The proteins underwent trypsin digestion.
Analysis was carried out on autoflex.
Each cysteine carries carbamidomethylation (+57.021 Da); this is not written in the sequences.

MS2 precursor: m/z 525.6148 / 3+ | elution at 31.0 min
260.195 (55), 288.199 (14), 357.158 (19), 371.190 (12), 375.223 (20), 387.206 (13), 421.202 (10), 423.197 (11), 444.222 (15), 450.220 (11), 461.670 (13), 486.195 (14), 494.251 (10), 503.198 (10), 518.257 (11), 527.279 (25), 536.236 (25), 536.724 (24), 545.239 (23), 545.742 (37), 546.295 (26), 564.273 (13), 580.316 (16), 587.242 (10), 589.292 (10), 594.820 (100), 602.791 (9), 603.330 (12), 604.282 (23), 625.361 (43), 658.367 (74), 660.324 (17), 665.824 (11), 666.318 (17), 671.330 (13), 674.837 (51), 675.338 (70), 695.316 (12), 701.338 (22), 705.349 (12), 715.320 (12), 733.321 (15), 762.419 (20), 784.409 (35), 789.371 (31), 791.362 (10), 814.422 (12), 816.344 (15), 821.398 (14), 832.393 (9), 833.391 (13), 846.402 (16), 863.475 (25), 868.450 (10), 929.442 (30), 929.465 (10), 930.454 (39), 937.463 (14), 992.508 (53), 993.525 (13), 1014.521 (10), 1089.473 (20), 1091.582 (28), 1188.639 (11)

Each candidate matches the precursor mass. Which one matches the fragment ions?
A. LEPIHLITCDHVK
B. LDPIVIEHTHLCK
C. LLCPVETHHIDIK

Candidate C: LLCPVETHHIDIK. b and y ions matched: 0 for A, 0 for B and 12 for C.

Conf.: firm
Fragment assignments: 260.195 y2 | 375.223 y3 | 625.361 y5 | 762.419 y6 | 863.475 y7 | 992.508 y8 | 1091.582 y9 | 546.295 y9²⁺ | 1188.639 y10 | 594.820 y10²⁺ | 674.837 y11²⁺ | 387.206 b3 | 665.824 y11-H2O²⁺ | 666.318 y11-NH3²⁺ | 357.158 int. CPV | 564.273 int. PVETH | 701.338 int. PVETHH | 675.338 y11²⁺ iso1